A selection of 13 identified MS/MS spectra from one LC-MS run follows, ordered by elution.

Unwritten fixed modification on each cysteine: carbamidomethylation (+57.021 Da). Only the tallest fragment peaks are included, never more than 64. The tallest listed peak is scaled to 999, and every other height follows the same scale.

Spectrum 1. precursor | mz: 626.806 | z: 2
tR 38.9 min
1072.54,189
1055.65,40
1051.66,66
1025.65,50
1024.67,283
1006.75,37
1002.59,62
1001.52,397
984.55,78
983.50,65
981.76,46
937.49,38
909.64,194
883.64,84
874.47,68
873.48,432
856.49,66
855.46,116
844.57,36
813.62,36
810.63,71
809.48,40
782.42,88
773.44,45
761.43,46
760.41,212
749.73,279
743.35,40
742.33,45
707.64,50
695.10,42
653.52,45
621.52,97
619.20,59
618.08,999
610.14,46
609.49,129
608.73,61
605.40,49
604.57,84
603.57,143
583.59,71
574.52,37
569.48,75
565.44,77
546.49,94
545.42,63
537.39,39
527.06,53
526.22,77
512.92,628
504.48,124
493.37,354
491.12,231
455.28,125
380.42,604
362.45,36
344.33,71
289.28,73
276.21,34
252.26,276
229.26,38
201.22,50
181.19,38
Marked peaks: prec-H2O^2 (618.08); y8^2 (512.92); y3 (380.42); b7 (873.48); b8 (1001.52); y4 (493.37); y8 (1024.67); y6 (749.73); y2 (252.26); b6 (760.41); y7 (909.64); b9 (1072.54); y7^2 (455.28); b4 (504.48); b7-H2O (855.46); y5 (621.52); b8-NH3 (984.55); y9^2 (569.48); b3 (344.33); b7+i (874.47); b8-H2O (983.50); b8+i (1002.59); y8+i (1025.65); a2 (201.22); b6+i (761.43); b6-H2O (742.33); b9-NH3 (1055.65); y1 (181.19); b2 (229.26)
Assignment: DLDCQQLQAR(+6)
Confidence: near certain, 99%
Mods: a heavy SILAC label on R10
Intensity explained: 73%
Backbone bonds with an ion: 9 of 9
Protein's organism: Mus musculus

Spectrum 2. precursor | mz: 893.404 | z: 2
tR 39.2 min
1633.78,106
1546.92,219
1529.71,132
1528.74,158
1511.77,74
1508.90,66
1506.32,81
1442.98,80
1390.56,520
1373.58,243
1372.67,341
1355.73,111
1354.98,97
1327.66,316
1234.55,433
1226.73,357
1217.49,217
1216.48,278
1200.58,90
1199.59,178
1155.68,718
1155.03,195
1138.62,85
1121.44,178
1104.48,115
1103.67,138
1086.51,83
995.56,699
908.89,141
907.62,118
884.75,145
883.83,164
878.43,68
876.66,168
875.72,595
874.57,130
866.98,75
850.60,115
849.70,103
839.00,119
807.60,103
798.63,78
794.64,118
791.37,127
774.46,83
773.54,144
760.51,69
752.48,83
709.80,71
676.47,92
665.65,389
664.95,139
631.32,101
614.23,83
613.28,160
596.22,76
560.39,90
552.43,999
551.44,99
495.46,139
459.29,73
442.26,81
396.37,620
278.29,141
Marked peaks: y6 (552.43); y11 (1155.68); y10 (995.56); y4 (396.37); b14 (1390.56); b12 (1234.55); y7 (665.65); y12 (1226.73); b14-H2O (1372.67); y13 (1327.66); b12-H2O (1216.48); b16 (1546.92); b11 (1121.44); b7-H2O (613.28); b16-H2O (1528.74); y5 (495.46); b8 (791.37); y8 (794.64); b17 (1633.78); y16^2 (807.60); b7 (631.32); b6 (560.39); y11-NH3 (1138.62); b5-NH3 (442.26); y14 (1442.98); y16-H2O^2 (798.63); b5 (459.29); b9 (878.43)
Assignment: GDNGDTACSNEIGVGVSK(+6)
Confidence: near certain, 99%
Mods: a heavy SILAC label on K18
Intensity explained: 62%
Backbone bonds with an ion: 14 of 17
Protein's organism: Mus musculus

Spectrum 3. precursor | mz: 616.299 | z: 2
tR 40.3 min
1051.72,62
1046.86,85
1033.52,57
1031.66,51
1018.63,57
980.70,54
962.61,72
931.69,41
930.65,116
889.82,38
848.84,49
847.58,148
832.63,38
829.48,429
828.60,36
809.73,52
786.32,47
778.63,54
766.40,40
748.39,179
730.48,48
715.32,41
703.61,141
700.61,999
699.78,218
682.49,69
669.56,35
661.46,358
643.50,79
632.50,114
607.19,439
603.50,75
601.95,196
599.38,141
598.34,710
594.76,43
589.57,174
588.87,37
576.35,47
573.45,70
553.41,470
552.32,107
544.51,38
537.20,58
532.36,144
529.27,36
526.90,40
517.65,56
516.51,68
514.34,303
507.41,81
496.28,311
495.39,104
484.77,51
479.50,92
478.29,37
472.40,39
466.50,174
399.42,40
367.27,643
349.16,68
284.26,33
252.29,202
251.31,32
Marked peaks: y6 (700.61); y3 (367.27); y5 (553.41); prec-H2O^2 (607.19); y7 (829.48); b6-H2O (661.46); b5-H2O (514.34); y2 (252.29); b7-H2O (748.39); y4 (466.50); b8-H2O (847.58); b5 (532.36); y8 (930.65); y9-H2O^2 (507.41); b9-H2O (962.61); y6-H2O (682.49); y9^2 (516.51); b10-H2O (1033.52); y9 (1031.66); y8+i (931.69); b7 (766.40); b3-H2O (284.26)
Assignment: EATTEFSVDAR(+6)
Confidence: near certain, 99%
Mods: a heavy SILAC label on R11
Intensity explained: 57%
Backbone bonds with an ion: 8 of 10
Protein's organism: Mus musculus

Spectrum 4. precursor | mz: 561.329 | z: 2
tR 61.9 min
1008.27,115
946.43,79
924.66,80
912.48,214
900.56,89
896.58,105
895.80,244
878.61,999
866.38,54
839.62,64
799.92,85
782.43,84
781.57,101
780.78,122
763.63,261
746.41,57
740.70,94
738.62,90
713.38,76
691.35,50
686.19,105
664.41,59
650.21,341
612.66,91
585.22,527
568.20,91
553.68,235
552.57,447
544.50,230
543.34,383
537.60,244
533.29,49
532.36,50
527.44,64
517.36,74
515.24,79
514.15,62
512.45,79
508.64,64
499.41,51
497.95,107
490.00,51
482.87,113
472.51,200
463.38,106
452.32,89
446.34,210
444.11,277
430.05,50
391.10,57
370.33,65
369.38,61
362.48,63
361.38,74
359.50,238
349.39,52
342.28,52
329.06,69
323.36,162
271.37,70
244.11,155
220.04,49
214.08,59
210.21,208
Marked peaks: y8 (878.61); b5 (585.22); prec-H2O^2 (552.57); y6 (650.21); a4 (444.11); y7 (763.63); y5 (537.60); b8 (912.48); y2 (210.21); y3 (323.36); b2 (244.11); b6 (686.19); b5-NH3 (568.20); b3-NH3 (342.28)
Assignment: DQDLITIIGK(+6)
Confidence: near certain, 99%
Mods: a heavy SILAC label on K10
Intensity explained: 45%
Backbone bonds with an ion: 7 of 9
Protein's organism: Mus musculus

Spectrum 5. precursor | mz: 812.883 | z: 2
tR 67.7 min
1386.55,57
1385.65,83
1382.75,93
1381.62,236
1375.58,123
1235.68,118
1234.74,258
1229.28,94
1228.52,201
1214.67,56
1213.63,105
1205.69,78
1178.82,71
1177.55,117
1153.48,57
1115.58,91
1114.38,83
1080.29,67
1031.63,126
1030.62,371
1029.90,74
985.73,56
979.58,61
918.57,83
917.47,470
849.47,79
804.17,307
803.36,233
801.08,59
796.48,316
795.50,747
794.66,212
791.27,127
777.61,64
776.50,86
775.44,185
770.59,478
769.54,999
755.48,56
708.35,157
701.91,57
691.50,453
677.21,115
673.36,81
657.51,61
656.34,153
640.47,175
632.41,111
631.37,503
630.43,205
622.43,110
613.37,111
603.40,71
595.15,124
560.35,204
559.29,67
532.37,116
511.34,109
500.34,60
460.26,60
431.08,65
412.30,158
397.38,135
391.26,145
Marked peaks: y8 (917.47); y12^2 or b6-NH3 (691.50); y9 (1030.62); prec-H2O^2 (804.17); y11 (1234.74); y12 (1381.62); y7 (803.36); y6 (640.47); y4 (412.30); b6 (708.35); b3 (391.26); y9+i (1031.63); b5 (595.15); y11+i (1235.68); y10 (1177.55); y6-H2O (622.43); y5 (511.34); b10 (1213.63); y12+i (1382.75); b12 (1385.65); y8+i (918.57); b9 (1114.38); b4-NH3 (431.08); b12+i (1386.55); y13^2 (755.48); b8 (985.73); b10+i (1214.67)
Assignment: DQFGFINYEVGDSK(+6)
Confidence: near certain, 99%
Mods: a heavy SILAC label on K14
Intensity explained: 41%
Backbone bonds with an ion: 11 of 13
Protein's organism: Mus musculus

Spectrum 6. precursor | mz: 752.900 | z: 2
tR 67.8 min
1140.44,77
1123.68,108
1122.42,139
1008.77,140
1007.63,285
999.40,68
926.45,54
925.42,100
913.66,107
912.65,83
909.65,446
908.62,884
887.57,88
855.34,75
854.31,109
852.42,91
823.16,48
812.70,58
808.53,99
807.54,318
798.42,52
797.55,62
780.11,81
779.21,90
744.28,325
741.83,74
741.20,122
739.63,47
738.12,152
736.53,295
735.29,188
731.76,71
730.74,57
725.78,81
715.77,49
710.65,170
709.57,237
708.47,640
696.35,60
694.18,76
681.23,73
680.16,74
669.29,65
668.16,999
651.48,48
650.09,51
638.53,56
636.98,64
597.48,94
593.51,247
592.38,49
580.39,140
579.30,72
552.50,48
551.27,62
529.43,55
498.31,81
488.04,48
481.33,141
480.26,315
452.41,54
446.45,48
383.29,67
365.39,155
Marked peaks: y12^2 (668.16); y8 (908.62); y6 (708.47); y8+i (909.65); prec-H2O^2 (744.28); y7 (807.54); y4 (480.26); y9 (1007.63); y5 (593.51); y6+i (709.57); y3 (365.39); y9+i (1008.77); y7+i (808.53); b6 (597.48); b9 (912.65); b5 (498.31); b11 (1140.44); b6-H2O (579.30); b4 (383.29); b8 (797.55)
Assignment: LGPDDVTVDIDAIR(+6)
Confidence: near certain, 99%
Mods: a heavy SILAC label on R14
Intensity explained: 60%
Backbone bonds with an ion: 9 of 13
Protein's organism: Mus musculus

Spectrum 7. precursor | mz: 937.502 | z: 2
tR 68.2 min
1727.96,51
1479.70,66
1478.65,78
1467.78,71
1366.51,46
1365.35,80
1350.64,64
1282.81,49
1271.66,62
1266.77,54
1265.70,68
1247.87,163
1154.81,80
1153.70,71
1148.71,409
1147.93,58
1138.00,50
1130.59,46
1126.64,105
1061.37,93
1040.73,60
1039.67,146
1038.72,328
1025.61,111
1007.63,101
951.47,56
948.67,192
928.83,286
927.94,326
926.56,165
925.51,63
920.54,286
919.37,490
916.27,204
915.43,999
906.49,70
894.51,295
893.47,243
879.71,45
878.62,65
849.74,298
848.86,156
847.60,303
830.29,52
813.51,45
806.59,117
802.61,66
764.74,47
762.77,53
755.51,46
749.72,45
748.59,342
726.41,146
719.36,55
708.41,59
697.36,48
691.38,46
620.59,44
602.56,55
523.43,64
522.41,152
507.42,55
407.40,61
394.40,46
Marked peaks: y10 (1148.71); y6 (748.59); b15^2 (847.60); y7 (849.74); y8 (948.67); b8 (926.56); y11 (1247.87); y4 (522.41); b6 (726.41); y14^2 (806.59); b9 (1025.61); b10 (1126.64); b9-H2O (1007.63); b13 (1467.78); y4+i (523.43); y3 (407.40); b6-H2O (708.41); b7 (813.51); y6+i (749.72)
Assignment: FDDDK(+6)VSIVTPEDILR(+6)
Confidence: near certain, 99%
Mods: a heavy SILAC label on K5 and a heavy SILAC label on R16
Intensity explained: 34%
Backbone bonds with an ion: 10 of 15
Protein's organism: Mus musculus

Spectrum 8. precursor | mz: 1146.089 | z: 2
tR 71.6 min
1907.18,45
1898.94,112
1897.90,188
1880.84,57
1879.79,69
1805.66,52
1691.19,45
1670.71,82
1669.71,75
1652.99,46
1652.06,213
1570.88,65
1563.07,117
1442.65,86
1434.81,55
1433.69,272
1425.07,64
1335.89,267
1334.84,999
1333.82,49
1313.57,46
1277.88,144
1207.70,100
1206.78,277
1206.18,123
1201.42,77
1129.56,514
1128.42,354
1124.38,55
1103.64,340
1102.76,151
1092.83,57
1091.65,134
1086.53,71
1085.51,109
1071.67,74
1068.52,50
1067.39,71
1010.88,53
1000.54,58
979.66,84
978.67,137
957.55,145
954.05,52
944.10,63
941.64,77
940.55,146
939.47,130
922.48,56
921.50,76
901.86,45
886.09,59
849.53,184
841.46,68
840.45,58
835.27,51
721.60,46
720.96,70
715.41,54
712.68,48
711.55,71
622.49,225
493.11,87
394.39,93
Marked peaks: y12 (1334.84); y10 (1206.78); y13 (1433.69); y12+i (1335.89); y5 (622.49); b16-H2O (1652.06); b18 (1897.90); y7 (849.53); b9-NH3 (940.55); b9 (957.55); y11 (1277.88); y8 (978.67); y9 (1091.65); b9-H2O (939.47); y14 (1563.07); b18+i (1898.94); b11 (1085.51); y10+i (1207.70); y3 (394.39); b14 (1442.65); y8+i (979.66); b16+i (1670.71); b9-NH3+i (941.64); b16 (1669.71); b7-H2O (711.55); b11+i (1086.53); b18-H2O (1879.79); b8-NH3 (841.46); b15 (1570.88); b8-H2O (840.45); y9+i (1092.83); y13+i (1434.81); y18^2 (1010.88); y17^2 (954.05); b13 (1313.57); y6 (721.60); y17 (1907.18)
Assignment: EAALTNEEVGADLEQVEVLQK(+6)
Confidence: near certain, 99%
Mods: a heavy SILAC label on K21
Intensity explained: 65%
Backbone bonds with an ion: 13 of 20
Protein's organism: Mus musculus

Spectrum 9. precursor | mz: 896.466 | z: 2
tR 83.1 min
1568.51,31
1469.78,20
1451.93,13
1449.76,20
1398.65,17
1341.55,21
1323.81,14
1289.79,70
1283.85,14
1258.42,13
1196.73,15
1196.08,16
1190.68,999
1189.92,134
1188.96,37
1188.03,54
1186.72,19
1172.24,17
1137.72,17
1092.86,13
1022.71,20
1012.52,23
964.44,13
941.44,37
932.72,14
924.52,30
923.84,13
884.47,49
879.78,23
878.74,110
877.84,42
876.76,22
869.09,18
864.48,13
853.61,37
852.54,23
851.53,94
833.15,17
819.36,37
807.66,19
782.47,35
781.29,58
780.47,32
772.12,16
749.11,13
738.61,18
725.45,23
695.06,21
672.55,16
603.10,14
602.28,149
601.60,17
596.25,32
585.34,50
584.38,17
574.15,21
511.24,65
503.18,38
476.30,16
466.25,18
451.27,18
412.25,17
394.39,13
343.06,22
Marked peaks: y12 (1190.68); b5 (602.28); y9 (851.53); y13 (1289.79); b5-NH3 (585.34); b4 (503.18); b8 (941.44); y8 (780.47); b8-NH3 (924.52); y9+i (852.54); b9 (1012.52); y14^2 (725.45); b3 (343.06); b12 (1341.55); a5 (574.15); y14 (1449.76); b14 (1469.78); y5 (451.27); b13 (1398.65); b5+i (603.10)
Assignment: DLNCVPEIADTLGAVAK(+6)
Confidence: near certain, 99%
Mods: a heavy SILAC label on K17
Intensity explained: 58%
Backbone bonds with an ion: 8 of 16
Protein's organism: Mus musculus

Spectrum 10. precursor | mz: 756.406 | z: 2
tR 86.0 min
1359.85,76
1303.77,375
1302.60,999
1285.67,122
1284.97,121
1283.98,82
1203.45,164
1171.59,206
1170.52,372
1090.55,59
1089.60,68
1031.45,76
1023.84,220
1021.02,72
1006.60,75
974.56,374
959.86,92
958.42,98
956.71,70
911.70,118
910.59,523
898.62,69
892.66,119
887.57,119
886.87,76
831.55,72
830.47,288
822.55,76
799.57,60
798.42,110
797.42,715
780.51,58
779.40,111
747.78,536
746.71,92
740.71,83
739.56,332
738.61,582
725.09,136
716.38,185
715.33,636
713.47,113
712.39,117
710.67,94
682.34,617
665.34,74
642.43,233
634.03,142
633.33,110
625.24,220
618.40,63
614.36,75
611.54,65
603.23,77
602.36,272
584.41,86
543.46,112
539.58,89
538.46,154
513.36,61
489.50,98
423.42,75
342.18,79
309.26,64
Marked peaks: b12 (1302.60); y8 (797.42); b6 (715.33); y7 (682.34); prec-H2O^2 (747.78); y9 (910.59); b12+i (1303.77); b9 (974.56); y11 (1170.52); b7 (830.47); b5 (602.36); y12^2 (642.43); y6 (625.24); y11+i (1171.59); b6+i (716.38); b11 (1203.45); y5 (538.46); b12-NH3 (1285.67); b8 (887.57); y9+i (911.70); y8-H2O (779.40); y8+i (798.42); b4 (489.50); b5-H2O (584.41); b3 (342.18); b5+i (603.23); b13 (1359.85); y4 (423.42); y10-NH3 (1006.60); y7-NH3 (665.34); b7+i (831.55); b9-H2O (956.71); b10 (1089.60); y3 (309.26); b10+i (1090.55); y8-H2O+i (780.51)
Assignment: DIIFLLDGSDNVGK(+6)
Confidence: near certain, 99%
Mods: a heavy SILAC label on K14
Intensity explained: 71%
Backbone bonds with an ion: 12 of 13
Protein's organism: Mus musculus

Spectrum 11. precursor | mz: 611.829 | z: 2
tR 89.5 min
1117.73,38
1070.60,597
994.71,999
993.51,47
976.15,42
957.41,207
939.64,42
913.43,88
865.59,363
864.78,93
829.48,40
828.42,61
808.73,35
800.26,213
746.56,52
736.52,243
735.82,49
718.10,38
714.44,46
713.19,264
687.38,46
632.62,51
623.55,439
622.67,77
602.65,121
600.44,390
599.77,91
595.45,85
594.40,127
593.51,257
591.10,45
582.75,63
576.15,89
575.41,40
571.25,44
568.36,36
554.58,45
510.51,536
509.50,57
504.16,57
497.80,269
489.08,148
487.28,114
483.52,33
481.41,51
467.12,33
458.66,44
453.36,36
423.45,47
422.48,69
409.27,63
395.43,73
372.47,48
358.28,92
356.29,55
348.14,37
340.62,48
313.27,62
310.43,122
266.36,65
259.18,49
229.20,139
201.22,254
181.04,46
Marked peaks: y8 (994.71); b9 (1070.60); y4 (510.51); y5 (623.55); b5 (600.44); y7 (865.59); y8^2 (497.80); a2 (201.22); y6 (736.52); b8 (957.41); y8-H2O^2 (489.08); b2 (229.20); b4 (487.28); b3 (358.28); y3 (395.43); y2 (266.36); b7 (828.42); y9^2 (554.58); b8-H2O (939.64); b7+i (829.48)
Assignment: DIEEIIDELK(+6)
Confidence: near certain, 99%
Mods: a heavy SILAC label on K10
Intensity explained: 62%
Backbone bonds with an ion: 9 of 9
Protein's organism: Mus musculus

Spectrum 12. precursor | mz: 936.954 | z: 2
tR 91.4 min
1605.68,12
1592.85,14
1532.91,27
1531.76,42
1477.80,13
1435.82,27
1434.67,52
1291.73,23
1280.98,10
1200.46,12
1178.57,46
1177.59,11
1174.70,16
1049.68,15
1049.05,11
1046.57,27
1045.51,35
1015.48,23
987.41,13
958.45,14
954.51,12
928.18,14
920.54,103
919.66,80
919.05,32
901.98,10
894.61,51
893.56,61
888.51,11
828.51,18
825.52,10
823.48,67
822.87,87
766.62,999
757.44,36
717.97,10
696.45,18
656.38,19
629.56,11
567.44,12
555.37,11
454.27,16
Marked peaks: y12^2 (766.62); y13^2 (822.87); y11 (1434.67); y12 (1531.76); y12-H2O^2 (757.44); y8 (1045.51); y12+i (1532.91); y8+i (1046.57); y11+i (1435.82); y5 (696.45); y3 (454.27); b10 (1177.59)
Assignment: LDLPPYESFDELWDK(+6)
Confidence: near certain, 99%
Mods: a heavy SILAC label on K15
Intensity explained: 65%
Backbone bonds with an ion: 6 of 14
Protein's organism: Mus musculus

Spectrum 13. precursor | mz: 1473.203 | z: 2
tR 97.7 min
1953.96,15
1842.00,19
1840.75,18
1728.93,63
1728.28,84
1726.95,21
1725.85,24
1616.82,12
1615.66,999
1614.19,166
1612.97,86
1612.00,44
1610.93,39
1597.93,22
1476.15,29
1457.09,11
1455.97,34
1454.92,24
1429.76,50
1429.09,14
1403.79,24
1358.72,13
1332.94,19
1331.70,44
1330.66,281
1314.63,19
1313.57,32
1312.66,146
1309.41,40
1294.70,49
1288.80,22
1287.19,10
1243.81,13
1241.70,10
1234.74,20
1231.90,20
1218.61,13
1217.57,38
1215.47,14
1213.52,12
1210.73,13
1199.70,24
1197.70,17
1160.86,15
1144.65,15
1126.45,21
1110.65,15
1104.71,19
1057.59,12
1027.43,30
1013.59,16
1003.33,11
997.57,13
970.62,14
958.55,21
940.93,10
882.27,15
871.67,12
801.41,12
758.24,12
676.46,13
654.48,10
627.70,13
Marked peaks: y14 (1615.66); b13 (1330.66); b13-H2O (1312.66); y15 (1728.93); b13+i (1331.70); b12 (1217.57); b13-H2O+i (1313.57); b12-H2O (1199.70); y12 (1403.79); y11 (1288.80); y14-H2O (1597.93); y22-H2O^2 (1234.74); b12+i (1218.61); y14+i (1616.82)
Assignment: VADSSPFASELLIPDDCFVLDNGLCGK(+6)
Confidence: very likely, 90%
Mods: a heavy SILAC label on K27
Intensity explained: 59%
Backbone bonds with an ion: 4 of 26
Protein's organism: Mus musculus

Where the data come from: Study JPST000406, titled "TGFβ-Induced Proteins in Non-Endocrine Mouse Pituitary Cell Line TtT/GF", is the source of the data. The sample was prepared from Mus musculus. The study asks which proteins are induced by TGFβ in the mouse pituitary cell line TtT/GF, which has folliculostellate and pericyte-like properties. SILAC was used: vehicle-treated cells in light medium were mixed with heavy-labelled cells treated with TGFβ or with the TGFβ receptor I inhibitor SB431542, in three experiments, with fractionated samples measured twice. TtT/GF cells SILAC-labelled (light Arg/Lys vs 13C6 Arg/Lys); vehicle (light) mixed with TGFβ or SB431542 (heavy) samples; proteins fractionated into about 24 fractions; LC-MS/MS on LTQ Orbitrap. Conditions of this sample: strain: TtT/GF; material: cultured cells; silac mix: vehicle (light) and TGFβ (heavy); fraction: fraction 1. For digestion, trypsin was used. The peptides were measured on LTQ Orbitrap. Expect fragment mass errors of up to 0.5 m/z.